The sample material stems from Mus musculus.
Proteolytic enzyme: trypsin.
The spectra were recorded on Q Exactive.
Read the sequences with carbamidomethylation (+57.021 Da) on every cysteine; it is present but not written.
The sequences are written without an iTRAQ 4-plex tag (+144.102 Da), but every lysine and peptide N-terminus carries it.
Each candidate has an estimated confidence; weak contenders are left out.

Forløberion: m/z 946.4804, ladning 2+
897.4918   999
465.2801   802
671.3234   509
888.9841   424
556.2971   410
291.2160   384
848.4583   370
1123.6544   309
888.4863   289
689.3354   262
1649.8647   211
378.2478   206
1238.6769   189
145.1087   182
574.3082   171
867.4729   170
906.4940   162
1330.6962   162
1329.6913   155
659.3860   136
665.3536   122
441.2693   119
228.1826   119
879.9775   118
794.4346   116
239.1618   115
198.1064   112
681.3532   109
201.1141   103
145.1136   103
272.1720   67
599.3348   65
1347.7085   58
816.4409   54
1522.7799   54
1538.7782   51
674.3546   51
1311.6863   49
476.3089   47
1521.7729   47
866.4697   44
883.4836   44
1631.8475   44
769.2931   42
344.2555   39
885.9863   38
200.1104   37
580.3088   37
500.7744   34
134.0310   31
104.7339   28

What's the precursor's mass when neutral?
1890.946 Da, found by subtracting 1.00728 from the m/z and multiplying the difference by 2.

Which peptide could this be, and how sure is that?
RAS[Phospho]DDGKLTDSSK
Certainty: 0.99

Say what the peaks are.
{"tag ion": 145.11, "y1": 291.22, "a2": 344.26, "y2": 378.25, "b3-98": 441.27, "y3": 465.28, "b7-98^2+": 500.77, "b4-98": 556.30, "y4": 580.31, "b10-98^2+": 665.35, "b5-98": 671.32, "y5": 681.35, "b5": 769.29, "y6": 794.43, "precursor-98^2+": 897.49, "y8": 1123.65, "y9": 1238.68, "b10-98": 1329.69, "b10-98 iso1": 1330.70}

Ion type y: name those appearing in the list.
y1, y2, y3, y4, y5, y6, y8 and y9.

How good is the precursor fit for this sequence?
Taking 946.4780 as the calculated m/z, the error equals +2.6 ppm.

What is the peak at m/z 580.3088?
Assignment for m/z 580.3088: y4, i.e. the last 4 residues (DSSK), charge 1+.